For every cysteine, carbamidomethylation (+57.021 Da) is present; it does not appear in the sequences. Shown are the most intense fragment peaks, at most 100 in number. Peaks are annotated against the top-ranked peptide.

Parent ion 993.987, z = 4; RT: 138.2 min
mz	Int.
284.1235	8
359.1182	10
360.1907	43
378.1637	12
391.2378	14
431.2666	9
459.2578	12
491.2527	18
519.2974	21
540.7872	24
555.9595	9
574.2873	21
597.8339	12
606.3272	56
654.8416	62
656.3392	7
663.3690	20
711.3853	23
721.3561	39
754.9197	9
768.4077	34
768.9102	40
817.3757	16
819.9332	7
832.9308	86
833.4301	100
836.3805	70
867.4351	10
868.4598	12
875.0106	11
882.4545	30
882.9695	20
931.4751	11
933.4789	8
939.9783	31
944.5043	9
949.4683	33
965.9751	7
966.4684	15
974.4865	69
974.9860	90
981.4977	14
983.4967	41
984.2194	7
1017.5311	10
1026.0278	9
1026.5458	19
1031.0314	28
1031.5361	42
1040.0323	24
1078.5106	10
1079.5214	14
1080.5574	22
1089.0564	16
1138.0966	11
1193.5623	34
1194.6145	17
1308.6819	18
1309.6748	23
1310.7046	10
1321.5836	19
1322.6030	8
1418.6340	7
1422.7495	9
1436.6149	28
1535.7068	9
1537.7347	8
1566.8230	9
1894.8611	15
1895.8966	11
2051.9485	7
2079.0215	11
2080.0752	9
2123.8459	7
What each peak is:
359.12	internal DGAD
360.19	internal PVY
378.16	internal YVD
391.24	y3
459.26	internal PVYV
491.25	b8^2
519.30	y5
540.79	b9^2
574.29	internal PVYVD
606.33	y6
654.84	b11^2
663.37	b5
711.39	b12^2
721.36	y7
768.41	b13^2
768.91	b13^2 13C
832.93	b14^2
833.43	b14^2 13C
836.38	y8
882.45	b15^2
931.48	b16-NH3^2
939.98	b16^2
949.47	y9
974.49	b17-H2O^2
974.99	b17-NH3^2
981.50	b8
983.50	b17^2
1031.03	b18-H2O^2
1031.54	b18-NH3^2
1040.03	b18^2
1078.51	y10
1080.56	b9
1138.10	b20^2
1308.68	b11
1309.67	b11 13C
1321.58	y13
1436.61	y14
1535.71	y15
1894.86	y18
Peptide: RLQQHGFNVLDLNEVDSIPVYVDGADEIDN[Deamidated]SGAMIK
Estimated confidence: very high
Chemical formula: C172H270N46O60S
Calculated monoisotopic mass: 3971.9211 Da
Bond coverage: 22 of 35
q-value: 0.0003
From protein: Ribose-5-phosphate isomerase A (cbbI2, Q1LLK9)
Protein positions: 63-98
Precursor neutral mass: 3971.919 Da

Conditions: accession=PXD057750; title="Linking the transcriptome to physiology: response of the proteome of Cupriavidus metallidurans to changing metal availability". Sample source (organism): Cupriavidus metallidurans CH34. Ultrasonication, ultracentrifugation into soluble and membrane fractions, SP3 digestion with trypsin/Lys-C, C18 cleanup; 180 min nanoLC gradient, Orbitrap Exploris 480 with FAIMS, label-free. The protease here was trypsin. Spectra from Orbitrap Exploris 480, fragmentation method HCD.